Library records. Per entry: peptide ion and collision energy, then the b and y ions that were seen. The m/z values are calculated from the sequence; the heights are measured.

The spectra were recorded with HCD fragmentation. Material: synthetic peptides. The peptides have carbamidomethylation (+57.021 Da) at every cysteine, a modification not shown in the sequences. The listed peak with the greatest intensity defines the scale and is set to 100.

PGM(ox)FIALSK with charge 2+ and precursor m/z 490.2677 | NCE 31
[147.113, 56%] (y1)
[155.081, 54%] (b2)
[234.145, 100%] (y2)
[302.117, 47%] (b3)
[347.229, 30%] (y3)
[413.231, 8%] (y7++)
[418.266, 54%] (y4)
[441.741, 4%] (y8++)
[449.185, 33%] (b4)
[531.350, 24%] (y5)
[562.269, 27%] (b5)
[633.307, 51%] (b6)
[678.419, 51%] (y6)
[746.391, 16%] (b7)
[825.454, 29%] (y7)
[833.423, 4%] (b8)
[882.475, 88%] (y8)

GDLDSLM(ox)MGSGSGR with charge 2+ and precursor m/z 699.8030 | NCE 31
[173.056, 9%] (b2)
[175.119, 6%] (y1)
[232.140, 11%] (y2)
[286.140, 18%] (b3)
[319.172, 8%] (y3)
[376.194, 23%] (y4)
[399.665, 9%] (y8++)
[401.167, 13%] (b4)
[456.207, 7%] (y9++)
[463.226, 21%] (y5)
[488.199, 15%] (b5)
[499.723, 1%] (y10++)
[520.247, 97%] (y6)
[601.283, 8%] (b6)
[613.779, 5%] (y12++)
[651.288, 100%] (y7)
[748.318, 5%] (b7)
[798.323, 94%] (y8)
[879.359, 1%] (b8)
[911.407, 33%] (y9)
[998.439, 52%] (y10)
[1113.466, 38%] (y11)
[1226.550, 2%] (y12)

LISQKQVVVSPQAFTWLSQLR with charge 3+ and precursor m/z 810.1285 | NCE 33
[175.119, 29%] (y1)
[227.175, 33%] (b2)
[288.203, 16%] (y2)
[314.207, 18%] (b3)
[416.262, 11%] (y3)
[503.294, 69%] (y4)
[616.378, 65%] (y5)
[673.864, 39%] (y11++)
[698.420, 26%] (b6)
[797.488, 36%] (b7)
[802.457, 87%] (y6)
[896.556, 39%] (b8)
[903.505, 100%] (y7)
[995.625, 26%] (b9)
[1050.573, 95%] (y8)
[1082.657, 24%] (b10)
[1121.610, 99%] (y9)
[1249.669, 30%] (y10)
[1346.722, 34%] (y11)
[1433.754, 15%] (y12)

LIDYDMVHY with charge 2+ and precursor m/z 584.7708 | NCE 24
[182.081, 1%] (y1)
[227.175, 28%] (b2)
[319.140, 8%] (y2)
[342.202, 9%] (b3)
[418.208, 2%] (y3)
[471.687, 1%] (y7++)
[494.234, 1%] (b8++)
[505.266, 1%] (b4)
[528.229, 3%] (y8++)
[549.249, 3%] (y4)
[620.293, 1%] (b5)
[664.276, 7%] (y5)
[751.333, 1%] (b6)
[827.339, 12%] (y6)
[850.401, 1%] (b7)
[942.366, 100%] (y7)
[987.460, 1%] (b8)
[1055.450, 9%] (y8)

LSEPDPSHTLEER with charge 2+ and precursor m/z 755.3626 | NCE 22
[175.119, 3%] (y1)
[201.123, 3%] (b2)
[304.162, 11%] (y2)
[330.166, 6%] (b3)
[392.701, 1%] (y6++)
[427.219, 1%] (b4)
[433.204, 2%] (y3)
[484.743, 12%] (y8++)
[542.246, 13%] (b5)
[542.257, 13%] (y9++)
[546.288, 2%] (y4)
[590.783, 100%] (y10++)
[647.336, 4%] (y5)
[655.305, 15%] (y11++)
[698.821, 12%] (y12++)
[726.330, 1%] (b7)
[784.395, 2%] (y6)
[863.389, 2%] (b8)
[871.427, 1%] (y7)
[964.437, 1%] (b9)
[968.480, 22%] (y8)
[1077.521, 1%] (b10)
[1083.506, 1%] (y9)
[1180.559, 12%] (y10)
[1206.564, 5%] (b11)
[1309.602, 1%] (y11)
[1335.606, 1%] (b12)

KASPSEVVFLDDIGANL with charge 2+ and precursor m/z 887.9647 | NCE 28
[132.102, 3%] (y1)
[200.139, 11%] (b2)
[246.145, 74%] (y2)
[287.171, 18%] (b3)
[317.182, 11%] (y3)
[374.203, 26%] (y4)
[399.721, 4%] (b8++)
[473.256, 10%] (b9++)
[487.287, 12%] (y5)
[529.798, 15%] (b10++)
[587.311, 5%] (b11++)
[600.299, 15%] (b6)
[602.314, 4%] (y6)
[644.825, 36%] (b12++)
[699.367, 55%] (b7)
[701.367, 12%] (b13++)
[717.341, 9%] (y7)
[729.877, 31%] (b14++)
[765.396, 14%] (b15++)
[798.436, 100%] (b8)
[822.417, 7%] (b16++)
[830.425, 12%] (y8)
[945.504, 53%] (b9)
[977.494, 16%] (y9)
[1058.588, 42%] (b10)
[1076.562, 4%] (y10)
[1173.615, 18%] (b11)
[1288.642, 49%] (b12)
[1401.726, 28%] (b13)
[1458.747, 8%] (b14)
[1529.785, 12%] (b15)

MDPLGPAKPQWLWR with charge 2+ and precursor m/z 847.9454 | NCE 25
[175.119, 2%] (y1)
[247.075, 1%] (b2)
[344.127, 2%] (b3)
[361.198, 1%] (y2)
[457.212, 1%] (b4)
[474.282, 1%] (y3)
[507.288, 1%] (y7++)
[514.233, 5%] (b5)
[591.333, 4%] (y9++)
[611.286, 1%] (b6)
[619.843, 9%] (y10++)
[660.362, 1%] (y4)
[676.385, 1%] (y11++)
[682.323, 2%] (b7)
[724.912, 100%] (y12++)
[782.425, 2%] (y13++)
[810.418, 1%] (b8)
[885.473, 13%] (y6)
[1013.568, 2%] (y7)
[1084.605, 1%] (y8)
[1181.658, 7%] (y9)
[1238.679, 6%] (y10)
[1351.763, 1%] (y11)
[1448.816, 1%] (y12)
[1520.772, 1%] (b13)

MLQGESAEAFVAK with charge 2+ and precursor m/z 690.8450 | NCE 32
[147.113, 14%] (y1)
[218.150, 35%] (y2)
[245.132, 37%] (b2)
[317.218, 26%] (y3)
[373.190, 17%] (b3)
[411.721, 1%] (y8++)
[430.212, 5%] (b4)
[464.287, 25%] (y4)
[535.324, 30%] (y5)
[559.254, 2%] (b5)
[568.783, 7%] (y11++)
[625.325, 1%] (y12++)
[664.366, 31%] (y6)
[735.404, 25%] (y7)
[822.436, 51%] (y8)
[917.403, 2%] (b9)
[951.478, 19%] (y9)
[1008.500, 100%] (y10)
[1136.558, 30%] (y11)
[1249.642, 4%] (y12)

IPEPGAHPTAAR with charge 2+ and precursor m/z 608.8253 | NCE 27
[175.119, 3%] (y1)
[211.144, 9%] (b2)
[326.680, 1%] (y6++)
[340.187, 14%] (b3)
[439.236, 100%] (y9++)
[494.261, 1%] (b5)
[503.757, 10%] (y10++)
[515.294, 14%] (y5)
[552.283, 72%] (y11++)
[565.298, 3%] (b6)
[652.353, 8%] (y6)
[702.357, 5%] (b7)
[780.411, 3%] (y8)
[877.464, 42%] (y9)
[1006.506, 16%] (y10)
[1042.532, 1%] (b11)
[1103.559, 4%] (y11)

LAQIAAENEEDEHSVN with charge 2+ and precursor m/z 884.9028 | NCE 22
[133.061, 2%] (y1)
[185.128, 10%] (b2)
[232.129, 1%] (y2)
[313.187, 100%] (b3)
[319.161, 2%] (y3)
[426.271, 44%] (b4)
[456.220, 8%] (y4)
[497.308, 51%] (b5)
[568.345, 28%] (b6)
[585.263, 6%] (y5)
[672.271, 1%] (y12++)
[697.388, 21%] (b7)
[700.290, 14%] (y6)
[725.826, 4%] (b13++)
[728.813, 7%] (y13++)
[769.342, 14%] (b14++)
[792.842, 34%] (y14++)
[818.876, 50%] (b15++)
[828.361, 6%] (y15++)
[829.332, 13%] (y7)
[958.375, 10%] (y8)
[1069.516, 5%] (b10)
[1072.418, 34%] (y9)
[1201.460, 35%] (y10)
[1272.497, 63%] (y11)
[1313.586, 3%] (b12)
[1343.535, 63%] (y12)
[1450.645, 2%] (b13)
[1456.619, 18%] (y13)